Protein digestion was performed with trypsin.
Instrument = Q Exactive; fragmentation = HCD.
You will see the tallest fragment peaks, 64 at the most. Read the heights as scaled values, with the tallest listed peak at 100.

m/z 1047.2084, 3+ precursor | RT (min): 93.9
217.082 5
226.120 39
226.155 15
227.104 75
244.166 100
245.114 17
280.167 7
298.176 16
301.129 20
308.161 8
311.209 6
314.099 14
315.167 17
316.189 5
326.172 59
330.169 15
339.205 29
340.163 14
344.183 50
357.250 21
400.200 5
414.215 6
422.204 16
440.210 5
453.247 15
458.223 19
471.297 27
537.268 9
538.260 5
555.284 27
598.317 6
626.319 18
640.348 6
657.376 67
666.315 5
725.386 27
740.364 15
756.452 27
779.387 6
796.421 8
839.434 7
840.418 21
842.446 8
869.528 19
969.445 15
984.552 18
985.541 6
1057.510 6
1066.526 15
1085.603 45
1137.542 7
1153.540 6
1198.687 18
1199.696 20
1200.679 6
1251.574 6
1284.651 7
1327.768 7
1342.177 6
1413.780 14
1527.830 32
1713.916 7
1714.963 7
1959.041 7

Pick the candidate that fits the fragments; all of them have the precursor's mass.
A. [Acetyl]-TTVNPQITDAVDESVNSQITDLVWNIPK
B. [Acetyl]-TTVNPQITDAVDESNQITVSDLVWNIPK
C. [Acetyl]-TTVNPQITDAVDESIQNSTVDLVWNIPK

Chosen: A ([Acetyl]-TTVNPQITDAVDESVNSQITDLVWNIPK).

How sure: 99%
Interpreted peaks:
ion	m/z
internal TD	217.08
internal PQ	226.12
y2-H2O	226.16
b2-H2O	227.10
y2	244.17
b2	245.11
internal WN	301.13
internal TVN	315.17
a3	316.19
b3-H2O	326.17
internal ITD	330.17
internal PQI	339.21
internal NPQ	340.16
b3	344.18
y3	357.25
internal VWN	400.20
internal WNI	414.22
b4-H2O	440.21
internal NPQI	453.25
b4	458.22
y4	471.30
b5-H2O	537.27
b5-NH3	538.26
b5	555.28
internal PQITDA	626.32
y5-NH3	640.35
y5	657.38
b6-NH3	666.32
y6	756.45
b7-NH3	779.39
b7	796.42
y7	869.53
y8	984.55
y9	1085.60
y10	1198.69
y10 iso1	1199.70
y23-NH3(2+)	1284.65
y12	1413.78
y13	1527.83
y15	1713.92